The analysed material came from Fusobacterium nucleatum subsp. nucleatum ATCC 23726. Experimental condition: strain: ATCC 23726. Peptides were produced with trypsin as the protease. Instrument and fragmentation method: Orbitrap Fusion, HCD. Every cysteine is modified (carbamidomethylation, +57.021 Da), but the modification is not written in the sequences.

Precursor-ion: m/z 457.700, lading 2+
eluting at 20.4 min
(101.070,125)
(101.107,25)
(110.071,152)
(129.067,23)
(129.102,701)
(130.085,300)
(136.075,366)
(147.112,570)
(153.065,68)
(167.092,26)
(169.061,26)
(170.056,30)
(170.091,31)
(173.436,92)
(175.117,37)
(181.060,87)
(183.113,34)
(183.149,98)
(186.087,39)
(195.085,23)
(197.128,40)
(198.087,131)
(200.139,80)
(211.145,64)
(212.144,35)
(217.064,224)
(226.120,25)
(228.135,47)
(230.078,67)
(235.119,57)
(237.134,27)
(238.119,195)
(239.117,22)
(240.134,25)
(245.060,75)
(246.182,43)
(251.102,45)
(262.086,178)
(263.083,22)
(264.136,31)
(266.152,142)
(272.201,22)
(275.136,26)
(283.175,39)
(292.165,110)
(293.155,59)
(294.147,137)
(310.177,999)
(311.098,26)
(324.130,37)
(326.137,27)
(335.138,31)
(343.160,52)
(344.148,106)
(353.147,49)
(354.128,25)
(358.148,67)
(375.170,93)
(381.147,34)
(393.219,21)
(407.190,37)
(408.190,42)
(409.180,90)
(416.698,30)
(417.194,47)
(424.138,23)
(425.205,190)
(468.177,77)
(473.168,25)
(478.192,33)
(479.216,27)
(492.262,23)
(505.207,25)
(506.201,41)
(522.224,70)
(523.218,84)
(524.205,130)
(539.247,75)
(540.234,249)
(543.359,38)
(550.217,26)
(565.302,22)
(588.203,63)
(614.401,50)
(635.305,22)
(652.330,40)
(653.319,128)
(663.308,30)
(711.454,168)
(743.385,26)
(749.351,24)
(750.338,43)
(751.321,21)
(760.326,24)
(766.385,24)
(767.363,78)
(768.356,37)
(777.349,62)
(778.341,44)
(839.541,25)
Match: M[+15.9949]NLN[+0.9840]DYK
Posterior probability: 99%
Also possible: none close
Mods: oxidation on M1 and deamidation on N4
Theoretical neutral mass: 913.3851 Da
Share of listed intensity explained: 56%
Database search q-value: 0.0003
Species: Fusobacterium nucleatum
Precursor neutral mass: 913.385 Da
Order not shown by the fragments: none
Labelled peaks: 310.177: y2; 129.102: y1-18; 147.112: y1; 136.075: imm(Y); 130.085: y1-17; 540.234: y4; 425.205: y3; 262.086: b2; 198.087: b2-64; 653.319: y5; 292.165: y2-18; 344.148: internal LN[+0.9840]D; 375.170: b3; 200.139: internal NL-28; 767.363: y6; 245.060: b2-17; 522.224: y4-18; 358.148: b3-17; 588.203: b5-17; 293.155: y2-17; 343.160: internal NLN[+0.9840]; 228.135: internal NL; 750.338: y6-17; 407.190: y3-18; 473.168: b4-17; 101.107: imm(K); 749.351: y6-18; 635.305: y5-18